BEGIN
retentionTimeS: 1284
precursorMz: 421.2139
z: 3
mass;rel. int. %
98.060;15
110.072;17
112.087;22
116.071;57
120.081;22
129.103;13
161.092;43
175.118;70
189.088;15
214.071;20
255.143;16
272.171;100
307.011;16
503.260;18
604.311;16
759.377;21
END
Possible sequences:
#1 TSTGRPNFEPR | probable, 90%
Modifications: none; Precursor mass error: -1.0 ppm; Share of listed intensity explained: 68%; Neutral mass: 1260.620 Da; Order not shown by the fragments: T1-S2, T3-R5, P6-E9
Peak annotations:
- imm R-NH3, 112.087
- imm F, 120.081
- a2, 161.092
- y1, 175.118
- b2, 189.088
- y2-NH3, 255.143
- y2, 272.171
- b5, 503.260
- y6, 759.377

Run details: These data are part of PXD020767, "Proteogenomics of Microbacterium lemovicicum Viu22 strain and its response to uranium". Material from Microbacterium sp. LEw-1055 was analysed. Conditions of this sample: strain: Viu22. Peptides were produced with trypsin as the protease. The experiment used Q Exactive HF as its mass spectrometer.